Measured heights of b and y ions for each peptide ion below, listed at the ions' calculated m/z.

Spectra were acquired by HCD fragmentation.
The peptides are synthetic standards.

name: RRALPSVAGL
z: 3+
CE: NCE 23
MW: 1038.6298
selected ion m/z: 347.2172
| m/z | Int. | ion |
| --- | --- | --- |
| 132.102 | 24 | y1 |
| 189.123 | 24 | y2 |
| 249.169 | 1 | b4²⁺ |
| 260.160 | 2 | y3 |
| 297.695 | 1 | b5²⁺ |
| 341.211 | 16 | b6²⁺ |
| 359.229 | 1 | y4 |
| 384.247 | 1 | b3 |
| 390.746 | 51 | b7²⁺ |
| 426.264 | 62 | b8²⁺ |
| 446.261 | 1 | y5 |
| 454.775 | 100 | b9²⁺ |
| 497.331 | 1 | b4 |
| 681.415 | 1 | b6 |
| 780.484 | 3 | b7 |

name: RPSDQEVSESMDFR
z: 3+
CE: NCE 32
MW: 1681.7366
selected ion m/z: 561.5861
| m/z | Int. | ion |
| --- | --- | --- |
| 175.119 | 13 | y1 |
| 254.161 | 9 | b2 |
| 292.643 | 2 | b5²⁺ |
| 322.187 | 56 | y2 |
| 341.193 | 2 | b3 |
| 357.164 | 7 | b6²⁺ |
| 406.698 | 4 | b7²⁺ |
| 437.214 | 11 | y3 |
| 450.215 | 4 | b8²⁺ |
| 456.220 | 19 | b4 |
| 568.255 | 11 | y4 |
| 584.279 | 29 | b5 |
| 655.287 | 39 | y5 |
| 713.321 | 100 | b6 |
| 784.329 | 17 | y6 |
| 812.390 | 19 | b7 |
| 871.361 | 66 | y7 |
| 899.422 | 6 | b8 |
| 970.430 | 8 | y8 |
| 1028.464 | 4 | b9 |

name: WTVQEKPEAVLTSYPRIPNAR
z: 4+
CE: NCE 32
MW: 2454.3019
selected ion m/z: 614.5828
| m/z | Int. | ion |
| --- | --- | --- |
| 175.119 | 5 | y1 |
| 288.134 | 9 | b2 |
| 412.248 | 4 | y7²⁺ |
| 457.252 | 2 | y4 |
| 493.780 | 3 | y8²⁺ |
| 537.296 | 14 | y9²⁺ |
| 561.977 | 10 | y15³⁺ |
| 587.820 | 35 | y10²⁺ |
| 604.676 | 8 | y16³⁺ |
| 644.362 | 40 | y11²⁺ |
| 647.690 | 2 | y17³⁺ |
| 690.376 | 9 | y18³⁺ |
| 693.896 | 16 | y12²⁺ |
| 723.399 | 24 | y19³⁺ |
| 729.415 | 17 | y13²⁺ |
| 757.081 | 19 | y20³⁺ |
| 761.071 | 1 | b20³⁺ |
| 793.936 | 9 | y14²⁺ |
| 842.462 | 100 | y15²⁺ |
| 906.510 | 12 | y16²⁺ |
| 971.031 | 11 | y17²⁺ |
| 1035.061 | 3 | y18²⁺ |
| 1069.531 | 2 | b9 |

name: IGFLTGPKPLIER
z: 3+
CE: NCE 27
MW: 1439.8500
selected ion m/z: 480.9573
| m/z | Int. | ion |
| --- | --- | --- |
| 171.113 | 6 | b2 |
| 175.119 | 2 | y1 |
| 209.126 | 1 | y3²⁺ |
| 304.162 | 1 | y2 |
| 314.195 | 1 | y5²⁺ |
| 318.181 | 4 | b3 |
| 378.242 | 1 | y6²⁺ |
| 417.246 | 1 | y3 |
| 426.769 | 1 | y7²⁺ |
| 455.279 | 6 | y8²⁺ |
| 505.803 | 16 | y9²⁺ |
| 530.330 | 1 | y4 |
| 532.313 | 1 | b5 |
| 562.345 | 13 | y10²⁺ |
| 589.334 | 1 | b6 |
| 627.382 | 5 | y5 |
| 633.876 | 1 | b12²⁺ |
| 635.880 | 29 | y11²⁺ |
| 664.390 | 100 | y12²⁺ |
| 755.477 | 1 | y6 |
| 814.482 | 1 | b8 |
| 852.530 | 1 | y7 |
| 909.552 | 1 | y8 |
| 1010.599 | 1 | y9 |
| 1024.619 | 1 | b10 |
| 1123.683 | 1 | y10 |

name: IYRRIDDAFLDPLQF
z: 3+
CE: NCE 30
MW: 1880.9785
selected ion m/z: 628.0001
| m/z | Int. | ion |
| --- | --- | --- |
| 166.086 | 12 | y1 |
| 294.145 | 7 | y2 |
| 407.229 | 1 | y3 |
| 409.238 | 4 | b6²⁺ |
| 433.256 | 1 | b3 |
| 466.751 | 5 | b7²⁺ |
| 502.270 | 1 | b8²⁺ |
| 504.282 | 1 | y4 |
| 575.804 | 7 | b9²⁺ |
| 589.357 | 1 | b4 |
| 632.346 | 9 | b10²⁺ |
| 689.859 | 100 | b11²⁺ |
| 738.386 | 21 | b12²⁺ |
| 794.928 | 22 | b13²⁺ |
| 817.468 | 1 | b6 |
| 858.957 | 7 | b14²⁺ |
| 932.495 | 1 | b7 |
| 1378.711 | 1 | b11 |

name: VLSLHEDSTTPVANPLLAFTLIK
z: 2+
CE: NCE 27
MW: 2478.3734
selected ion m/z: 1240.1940
| m/z | Int. | ion |
| --- | --- | --- |
| 260.197 | 15 | y2 |
| 373.281 | 19 | y3 |
| 474.329 | 12 | y4 |
| 550.335 | 35 | b5 |
| 621.397 | 23 | y5 |
| 679.377 | 29 | b6 |
| 692.434 | 25 | y6 |
| 732.870 | 15 | b14²⁺ |
| 794.404 | 28 | b7 |
| 805.518 | 15 | y7 |
| 881.436 | 20 | b8 |
| 894.481 | 15 | b17²⁺ |
| 929.999 | 13 | b18²⁺ |
| 982.484 | 17 | b9 |
| 1015.655 | 20 | y9 |
| 1034.060 | 64 | y19²⁺ |
| 1054.057 | 16 | b20²⁺ |
| 1083.532 | 56 | b10 |
| 1090.602 | 20 | y20²⁺ |
| 1129.698 | 10 | y10 |
| 1134.118 | 26 | y21²⁺ |
| 1200.735 | 14 | y11 |
| 1350.690 | 15 | b13 |
| 1396.856 | 100 | y13 |
| 1464.733 | 20 | b14 |
| 1497.904 | 23 | y14 |
| 1598.952 | 13 | y15 |
| 1801.011 | 17 | y17 |
| 1858.991 | 13 | b18 |
| 1930.053 | 14 | y18 |

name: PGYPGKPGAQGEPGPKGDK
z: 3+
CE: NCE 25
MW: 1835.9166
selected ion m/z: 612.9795
| m/z | Int. | ion |
| --- | --- | --- |
| 147.113 | 2 | y1 |
| 155.081 | 23 | b2 |
| 318.145 | 35 | b3 |
| 349.695 | 6 | y7²⁺ |
| 415.198 | 2 | b4 |
| 442.727 | 1 | y9²⁺ |
| 472.219 | 1 | b5 |
| 477.246 | 3 | b10²⁺ |
| 544.309 | 1 | y5 |
| 570.278 | 19 | b12²⁺ |
| 570.786 | 7 | y12²⁺ |
| 600.314 | 2 | b6 |
| 619.312 | 8 | y13²⁺ |
| 683.360 | 7 | y14²⁺ |
| 698.383 | 15 | y7 |
| 711.870 | 5 | y15²⁺ |
| 760.397 | 100 | y16²⁺ |
| 841.928 | 11 | y17²⁺ |
| 845.913 | 3 | b18²⁺ |
| 870.439 | 18 | y18²⁺ |
| 884.447 | 3 | y9 |
| 1012.506 | 1 | y10 |
| 1139.548 | 2 | b12 |
| 1140.564 | 1 | y12 |
| 1237.617 | 3 | y13 |

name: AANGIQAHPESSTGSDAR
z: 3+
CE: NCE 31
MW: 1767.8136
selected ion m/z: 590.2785
| m/z | Int. | ion |
| --- | --- | --- |
| 143.081 | 33 | b2 |
| 175.119 | 8 | y1 |
| 246.156 | 39 | y2 |
| 257.124 | 6 | b3 |
| 314.146 | 14 | b4 |
| 503.725 | 15 | y10²⁺ |
| 505.237 | 15 | y5 |
| 572.255 | 29 | y11²⁺ |
| 607.773 | 13 | y12²⁺ |
| 671.803 | 60 | y13²⁺ |
| 728.345 | 27 | y14²⁺ |
| 756.856 | 76 | y15²⁺ |
| 780.348 | 16 | y8 |
| 813.877 | 100 | y16²⁺ |
| 849.396 | 14 | y17²⁺ |
| 1006.444 | 65 | y10 |
| 1143.503 | 9 | y11 |

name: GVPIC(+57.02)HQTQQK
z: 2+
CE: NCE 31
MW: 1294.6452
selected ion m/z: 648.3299
| m/z | Int. | ion |
| --- | --- | --- |
| 147.113 | 3 | y1 |
| 157.097 | 2 | b2 |
| 254.150 | 4 | b3 |
| 465.217 | 9 | y7²⁺ |
| 504.278 | 4 | y4 |
| 521.759 | 5 | y8²⁺ |
| 570.285 | 100 | y9²⁺ |
| 632.336 | 5 | y5 |
| 769.395 | 10 | y6 |
| 929.426 | 15 | y7 |
| 1042.510 | 5 | y8 |
| 1139.563 | 14 | y9 |

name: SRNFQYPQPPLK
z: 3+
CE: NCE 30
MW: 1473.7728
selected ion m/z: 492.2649
| m/z | Int. | ion |
| --- | --- | --- |
| 147.113 | 5 | y1 |
| 227.655 | 1 | y4²⁺ |
| 244.140 | 3 | b2 |
| 253.130 | 4 | b4²⁺ |
| 260.197 | 1 | y2 |
| 317.159 | 9 | b5²⁺ |
| 340.211 | 18 | y6²⁺ |
| 357.250 | 9 | y3 |
| 358.183 | 10 | b3 |
| 398.690 | 3 | b6²⁺ |
| 421.742 | 2 | y7²⁺ |
| 454.302 | 100 | y4 |
| 505.252 | 17 | b4 |
| 582.361 | 4 | y5 |
| 633.310 | 74 | b5 |
| 679.414 | 69 | y6 |
| 796.374 | 16 | b6 |
| 842.477 | 11 | y7 |
| 1021.485 | 1 | b8 |

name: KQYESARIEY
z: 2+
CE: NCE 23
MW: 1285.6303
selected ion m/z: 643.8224
| m/z | Int. | ion |
| --- | --- | --- |
| 182.081 | 9 | y1 |
| 257.161 | 11 | b2 |
| 311.124 | 2 | y2 |
| 420.224 | 7 | b3 |
| 488.764 | 7 | b8²⁺ |
| 549.267 | 5 | b4 |
| 553.285 | 48 | b9²⁺ |
| 579.775 | 19 | y9²⁺ |
| 651.346 | 5 | y5 |
| 707.336 | 3 | b6 |
| 738.378 | 22 | y6 |
| 867.421 | 22 | y7 |
| 976.521 | 4 | b8 |
| 1030.484 | 100 | y8 |
| 1158.543 | 80 | y9 |

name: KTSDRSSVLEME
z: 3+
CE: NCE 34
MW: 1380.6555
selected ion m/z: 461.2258
| m/z | Int. | ion |
| --- | --- | --- |
| 148.060 | 100 | y1 |
| 159.095 | 1 | b3²⁺ |
| 230.150 | 1 | b2 |
| 279.101 | 15 | y2 |
| 317.182 | 1 | b3 |
| 338.175 | 1 | b6²⁺ |
| 381.691 | 4 | b7²⁺ |
| 431.225 | 17 | b8²⁺ |
| 487.767 | 19 | b9²⁺ |
| 552.288 | 19 | b10²⁺ |
| 588.310 | 1 | b5 |
| 617.808 | 1 | b11²⁺ |
| 675.342 | 1 | b6 |
| 762.374 | 2 | b7 |
| 861.442 | 6 | b8 |
| 974.527 | 3 | b9 |
| 1103.569 | 6 | b10 |

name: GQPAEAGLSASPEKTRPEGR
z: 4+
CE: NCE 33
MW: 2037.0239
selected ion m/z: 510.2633
| m/z | Int. | ion |
| --- | --- | --- |
| 175.119 | 2 | y1 |
| 181.095 | 1 | y3²⁺ |
| 186.087 | 53 | b2 |
| 232.140 | 12 | y2 |
| 283.140 | 2 | b3 |
| 357.196 | 16 | y9³⁺ |
| 358.196 | 2 | y6²⁺ |
| 386.207 | 7 | y10³⁺ |
| 409.886 | 2 | y11³⁺ |
| 422.243 | 8 | y7²⁺ |
| 438.897 | 9 | y12³⁺ |
| 458.236 | 5 | y4 |
| 476.592 | 2 | y13³⁺ |
| 486.765 | 3 | y8²⁺ |
| 495.599 | 7 | y14³⁺ |
| 519.278 | 11 | y15³⁺ |
| 535.291 | 52 | y9²⁺ |
| 562.292 | 8 | y16³⁺ |
| 578.807 | 32 | y10²⁺ |
| 585.971 | 10 | y17³⁺ |
| 614.326 | 40 | y11²⁺ |
| 614.337 | 40 | y5 |
| 618.322 | 100 | y18³⁺ |
| 657.842 | 81 | y12²⁺ |
| 714.384 | 17 | y13²⁺ |
| 715.385 | 7 | y6 |
| 742.894 | 66 | y14²⁺ |
| 778.413 | 46 | y15²⁺ |
| 842.934 | 44 | y16²⁺ |
| 878.453 | 26 | y17²⁺ |